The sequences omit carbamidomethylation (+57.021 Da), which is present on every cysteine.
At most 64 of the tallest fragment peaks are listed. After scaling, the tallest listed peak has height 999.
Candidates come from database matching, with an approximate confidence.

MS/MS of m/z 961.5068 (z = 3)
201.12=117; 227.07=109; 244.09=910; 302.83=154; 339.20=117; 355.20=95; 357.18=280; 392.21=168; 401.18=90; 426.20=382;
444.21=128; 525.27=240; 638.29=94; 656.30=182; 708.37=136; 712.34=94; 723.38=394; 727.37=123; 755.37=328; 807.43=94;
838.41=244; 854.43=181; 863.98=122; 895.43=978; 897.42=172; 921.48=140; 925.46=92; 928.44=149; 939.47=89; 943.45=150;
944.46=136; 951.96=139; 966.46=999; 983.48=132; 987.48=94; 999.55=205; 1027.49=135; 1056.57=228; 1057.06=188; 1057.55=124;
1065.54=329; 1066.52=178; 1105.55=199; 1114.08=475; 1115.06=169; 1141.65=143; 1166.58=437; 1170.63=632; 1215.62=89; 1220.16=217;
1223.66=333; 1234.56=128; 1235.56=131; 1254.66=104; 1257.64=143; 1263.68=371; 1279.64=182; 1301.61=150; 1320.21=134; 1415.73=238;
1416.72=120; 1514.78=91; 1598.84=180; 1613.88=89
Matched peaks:
227.07,b_2-NH3
244.09,b_2
355.20,int VGTP
357.18,b_3
392.21,y_4
426.20,b_4-H2O
444.21,b_4
525.27,b_5-H2O
708.37,y_14^2
807.43,y_16^2
863.98,y_17^2
921.48,y_18^2
999.55,y_20^2
1056.57,y_21^2
1105.55,y_22-NH3^2
1114.08,y_22^2
1170.63,y_23^2
1220.16,y_24^2
1254.66,y_25-H2O^2
1263.68,y_25^2
1320.21,y_26^2
1415.73,y_14
1613.88,y_16
ID: DQLSVLDNGVDIVVGTPGRLDDLVSTGK (0.90)
PTMs: none
Chemical formula: C123H208N34O45
Bonds covered: 12 of 27
Protein's organism: Mus musculus
Order not shown by the fragments: D1-Q2, G9-V10, G15-V24, S25-K28

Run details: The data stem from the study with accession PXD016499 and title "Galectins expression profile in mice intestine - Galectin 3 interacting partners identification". The material is from Mus musculus. Recorded for this sample: strain: C57BL/6; material: jejunum enterocytes. Digestion of the proteins employed trypsin. Ions fragmented via HCD.